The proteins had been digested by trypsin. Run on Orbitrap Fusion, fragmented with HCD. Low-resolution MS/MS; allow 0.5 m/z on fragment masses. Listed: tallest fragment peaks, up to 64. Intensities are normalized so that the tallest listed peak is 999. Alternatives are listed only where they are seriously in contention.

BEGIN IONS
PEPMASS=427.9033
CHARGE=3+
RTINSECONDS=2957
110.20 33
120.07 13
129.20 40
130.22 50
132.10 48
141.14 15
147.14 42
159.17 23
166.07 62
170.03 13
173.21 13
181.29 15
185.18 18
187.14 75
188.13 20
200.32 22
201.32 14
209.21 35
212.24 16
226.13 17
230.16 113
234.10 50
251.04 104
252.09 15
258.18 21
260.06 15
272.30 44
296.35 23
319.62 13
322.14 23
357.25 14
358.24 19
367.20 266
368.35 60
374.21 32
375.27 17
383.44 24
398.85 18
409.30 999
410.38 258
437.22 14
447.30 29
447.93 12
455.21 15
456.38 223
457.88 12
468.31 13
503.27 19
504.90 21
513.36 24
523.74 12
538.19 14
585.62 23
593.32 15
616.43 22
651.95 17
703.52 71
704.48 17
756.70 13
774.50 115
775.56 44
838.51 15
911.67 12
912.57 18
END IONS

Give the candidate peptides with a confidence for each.
AWIHASLENLK
Conf.: 98%
Lower-ranked matches: -

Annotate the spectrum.
147.14 = y1 +K; 374.21 = y3 +NL; 616.43 = y5 +LE; 703.52 = y6 +S; 774.50 = y7 +A; 456.38 = y8++ +H; 258.18 = b2 +AW; 129.20 = y1-H2O; 447.30 = y8-H2O++; 230.16 = a2; 110.20 = immonium H; 159.17 = immonium W; 704.48 = y6 isotope; 775.56 = y7 isotope

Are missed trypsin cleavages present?
Zero.